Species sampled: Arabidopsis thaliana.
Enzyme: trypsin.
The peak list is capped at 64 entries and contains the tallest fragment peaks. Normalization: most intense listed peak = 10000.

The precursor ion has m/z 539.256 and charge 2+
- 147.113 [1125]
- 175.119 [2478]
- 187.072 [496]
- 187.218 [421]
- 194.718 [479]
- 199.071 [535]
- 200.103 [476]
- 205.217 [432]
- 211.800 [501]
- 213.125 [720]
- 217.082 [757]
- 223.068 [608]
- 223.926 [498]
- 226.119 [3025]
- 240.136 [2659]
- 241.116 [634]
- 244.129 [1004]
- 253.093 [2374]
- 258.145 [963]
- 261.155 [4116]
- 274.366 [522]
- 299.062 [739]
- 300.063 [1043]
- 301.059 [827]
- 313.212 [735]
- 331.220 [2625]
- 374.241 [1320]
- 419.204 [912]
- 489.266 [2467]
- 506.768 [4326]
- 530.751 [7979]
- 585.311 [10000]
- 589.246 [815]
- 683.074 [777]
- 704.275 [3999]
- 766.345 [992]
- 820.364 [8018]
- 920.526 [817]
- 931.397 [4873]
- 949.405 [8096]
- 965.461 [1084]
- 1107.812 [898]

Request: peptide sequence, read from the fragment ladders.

The neutral mass of the precursor (m/z 539.256, 2+) is 1076.497 Da.

We read the y series from the C-terminus, starting from water plus a proton (19.018):
y1 147.113: +128.095 = K
y2 261.155: +114.042 = N
y3 374.241: +113.086 = L/I
y4 489.266: +115.025 = D
y? 820.364: +331.098 = a stretch of undetermined residues
y? 949.405: +129.041 = E
From the final y ion to the whole peptide (MH+): 128.10 = K

The b-ion series, read from the N-terminus, with a start of 1.007 (one proton):
b2 258.145: +257.138 = perhaps E + K, or R + T (order unknown)
b? 589.246: +331.101 = a stretch of undetermined residues
b? 704.275: +115.029 = D
b? 931.397: +227.122 = perhaps A + R, or L/I + N, or Q + V (order unknown)
MH+ less water exceeds the last b ion by 128.10, corresponding to K

From these steps alone: KE<331.101>DLNK. Each L may be isoleucine.

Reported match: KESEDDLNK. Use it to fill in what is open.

Gap 331.101 -> SED (331.102)
Whole peptide: calculated 1076.499 Da, measured 1076.497.

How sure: secure
Peak identities:
  147.113 y1
  199.071 internal ES-H2O
  217.082 internal ES
  240.136 b2-H2O
  241.116 b2-NH3
  244.129 y2-NH3
  258.145 b2
  261.155 y2
  374.241 y3
  489.266 y4
  589.246 b5
  704.275 b6
  820.364 y7
  931.397 b8
  949.405 y8